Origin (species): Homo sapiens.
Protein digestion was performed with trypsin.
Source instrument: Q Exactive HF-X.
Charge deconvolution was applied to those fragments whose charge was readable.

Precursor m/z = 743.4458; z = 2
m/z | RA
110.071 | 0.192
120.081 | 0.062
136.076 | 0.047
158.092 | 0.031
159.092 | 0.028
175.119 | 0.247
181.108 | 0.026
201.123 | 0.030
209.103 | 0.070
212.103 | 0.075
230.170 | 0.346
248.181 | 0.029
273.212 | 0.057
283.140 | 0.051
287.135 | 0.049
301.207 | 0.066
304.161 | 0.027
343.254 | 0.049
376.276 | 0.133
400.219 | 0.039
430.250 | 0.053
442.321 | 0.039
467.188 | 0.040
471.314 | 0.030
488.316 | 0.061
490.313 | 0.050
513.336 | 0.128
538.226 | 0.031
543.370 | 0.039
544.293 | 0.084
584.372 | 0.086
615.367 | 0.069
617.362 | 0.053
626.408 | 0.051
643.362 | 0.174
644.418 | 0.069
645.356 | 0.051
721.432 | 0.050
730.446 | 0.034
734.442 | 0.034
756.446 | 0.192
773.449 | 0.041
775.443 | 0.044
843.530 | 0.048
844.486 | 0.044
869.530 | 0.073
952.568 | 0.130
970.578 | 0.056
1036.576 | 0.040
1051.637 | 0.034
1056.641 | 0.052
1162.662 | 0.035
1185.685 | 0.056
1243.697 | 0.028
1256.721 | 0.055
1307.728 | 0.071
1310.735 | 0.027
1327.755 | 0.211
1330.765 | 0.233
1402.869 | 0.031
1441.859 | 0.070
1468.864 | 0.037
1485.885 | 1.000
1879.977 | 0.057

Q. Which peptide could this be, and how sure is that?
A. (+229.16)-AENVLLTVLER, 0.99

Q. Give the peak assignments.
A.
158.092	y(1)-NH3
175.119	y(1)
230.170	cleaved tag
273.212	a(1)
287.135	y(2)-NH3
301.207	b(1)
304.161	y(2)
400.219	y(3)-NH3
430.250	b(2)
544.293	b(3)
615.367	a(4)
617.362	y(5)
643.362	b(4)
730.446	y(6)
734.442	precursor-H2O^2
756.446	b(5)
843.530	y(7)
869.530	b(6)
952.568	b(7)-H2O
970.578	b(7)
1051.637	b(8)-H2O
1056.641	y(9)
1185.685	y(10)
1485.885	precursor

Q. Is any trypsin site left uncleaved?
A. Missed sites: 0.